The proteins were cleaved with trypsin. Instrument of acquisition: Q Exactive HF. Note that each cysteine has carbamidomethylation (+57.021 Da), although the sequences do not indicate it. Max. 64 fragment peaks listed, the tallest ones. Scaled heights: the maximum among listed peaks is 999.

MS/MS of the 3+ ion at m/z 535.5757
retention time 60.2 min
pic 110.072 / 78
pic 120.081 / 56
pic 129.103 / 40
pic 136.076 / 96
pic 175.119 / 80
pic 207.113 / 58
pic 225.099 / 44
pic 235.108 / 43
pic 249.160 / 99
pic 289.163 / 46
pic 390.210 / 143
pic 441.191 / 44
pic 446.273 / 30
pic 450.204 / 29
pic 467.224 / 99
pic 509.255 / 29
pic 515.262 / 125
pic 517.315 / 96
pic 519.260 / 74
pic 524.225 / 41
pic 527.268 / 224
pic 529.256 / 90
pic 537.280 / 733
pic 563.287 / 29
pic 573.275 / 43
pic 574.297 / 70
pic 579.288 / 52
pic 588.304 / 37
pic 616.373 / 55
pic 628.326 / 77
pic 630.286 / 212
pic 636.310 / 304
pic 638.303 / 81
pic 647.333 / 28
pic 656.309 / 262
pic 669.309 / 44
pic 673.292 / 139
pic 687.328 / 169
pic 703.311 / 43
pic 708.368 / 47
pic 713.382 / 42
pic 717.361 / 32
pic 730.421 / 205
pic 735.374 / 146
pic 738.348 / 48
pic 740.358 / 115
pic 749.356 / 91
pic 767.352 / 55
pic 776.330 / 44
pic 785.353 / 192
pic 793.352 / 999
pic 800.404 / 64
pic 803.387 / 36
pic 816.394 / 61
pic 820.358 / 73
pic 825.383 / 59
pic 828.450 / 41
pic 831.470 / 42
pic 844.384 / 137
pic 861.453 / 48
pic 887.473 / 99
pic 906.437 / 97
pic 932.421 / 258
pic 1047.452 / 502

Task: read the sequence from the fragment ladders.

Precursor record: m/z 535.5757 | charge 3+ | neutral mass 1603.705 Da.

With water plus a proton (19.018) as the starting point, the y ladder from the C-terminus reads:
y1 175.119: +156.101 = R
y(n) 289.163: +114.044 = perhaps N, or G + G
y(n) 390.210: +101.047 = T
y(n) 527.268: +137.058 = H
y(n) 656.309: +129.041 = E
y(n) 785.353: +129.044 = E
y(n) 932.421: +147.068 = F
y(n) 1047.452: +115.031 = D
Gap from the last y ion to MH+: 557.26 = a stretch that the mass alone does not identify

Reading from the N-terminal end, the b series starts at a proton (1.007):
b2 225.099: +224.092 = possibly H + S
b(n) 673.292: +448.193 = a stretch that the mass alone does not identify
b(n) 820.358: +147.066 = F

From b 225.099, y 1047.452 and the neutral mass: 333.17 = a stretch that the mass alone does not identify

That gives (224.092 Da)(333.17 Da)DFEEHT(114.044 Da)R; these steps do not settle the rest.

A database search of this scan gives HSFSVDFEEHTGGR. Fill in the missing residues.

The gap of 224.092 is HS, calculated 224.091.
The gap of 333.17 is FSV, calculated 333.169.
The gap of 114.044 is GG, calculated 114.043.
Calculated mass 1603.702 Da; observed 1603.705 Da.

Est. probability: 99%
Peaks accounted for: immonium H 110.072, immonium F 120.081, y1 175.119, b2 225.099, y3 289.163, y4 390.210, b4-H2O 441.191, y5-H2O 509.255, y9²⁺ 524.225, y5 527.268, y6-H2O 638.303, y6 656.309, b6 673.292, y7-H2O 767.352, y7 785.353, b7 820.358, y8 932.421, y9 1047.452
Probable co-eluting peptide: YIYYYER, charge 2, m/z 535.26; its peaks: y3 467.224, y4 630.286, y5 793.352, y6 906.437